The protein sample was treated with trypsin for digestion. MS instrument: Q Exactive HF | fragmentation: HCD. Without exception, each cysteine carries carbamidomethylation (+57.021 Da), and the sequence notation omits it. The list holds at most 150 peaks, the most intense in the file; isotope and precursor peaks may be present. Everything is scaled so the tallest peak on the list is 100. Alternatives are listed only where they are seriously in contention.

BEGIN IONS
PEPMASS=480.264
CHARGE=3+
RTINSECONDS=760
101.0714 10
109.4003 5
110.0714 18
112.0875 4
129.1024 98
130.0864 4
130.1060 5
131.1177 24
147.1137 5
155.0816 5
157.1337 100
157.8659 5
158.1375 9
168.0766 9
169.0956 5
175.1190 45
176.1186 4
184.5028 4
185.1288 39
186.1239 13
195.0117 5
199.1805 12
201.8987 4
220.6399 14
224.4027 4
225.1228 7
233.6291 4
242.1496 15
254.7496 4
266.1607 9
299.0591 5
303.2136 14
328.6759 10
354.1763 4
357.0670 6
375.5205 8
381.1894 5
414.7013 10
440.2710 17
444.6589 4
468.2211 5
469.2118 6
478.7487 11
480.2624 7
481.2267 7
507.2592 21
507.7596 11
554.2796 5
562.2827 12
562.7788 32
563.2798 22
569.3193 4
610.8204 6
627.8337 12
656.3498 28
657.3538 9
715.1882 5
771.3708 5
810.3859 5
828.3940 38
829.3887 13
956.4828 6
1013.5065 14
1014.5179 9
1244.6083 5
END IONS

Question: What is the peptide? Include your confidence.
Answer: ALLQGKGDSEHKR [99%]

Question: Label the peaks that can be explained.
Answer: imm(Q) = 101.0714, imm(H) = 110.0714, imm(R-NH3) = 112.0875, a2 = 157.1337, a2 13C = 158.1375, y1 = 175.1190, b2 = 185.1288, int(GK) = 186.1239, y3++ = 220.6399, int(LQ) = 242.1496, int(HK) = 266.1607, y2 = 303.2136, y5++ = 328.6759, y7++ = 414.7013, y3 = 440.2710, precursor+++ = 480.2624, y9++ = 507.2592, y9++ 13C = 507.7596, y10-H2O++ = 562.2827, y10-NH3++ = 562.7788, y10-NH3++ 13C = 563.2798, y4 = 569.3193, y11++ = 627.8337, y5 = 656.3498, y5 13C = 657.3538, y6 = 771.3708, y7-H2O = 810.3859, y7 = 828.3940, y8 = 956.4828, y9 = 1013.5065, y9 13C = 1014.5179

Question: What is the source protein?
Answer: Myosin-9 (Myh9, Q8VDD5), residues 1235 to 1247.

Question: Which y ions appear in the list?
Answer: y1, y2, y3, y4, y5, y6, y7, y8, y9 and y11.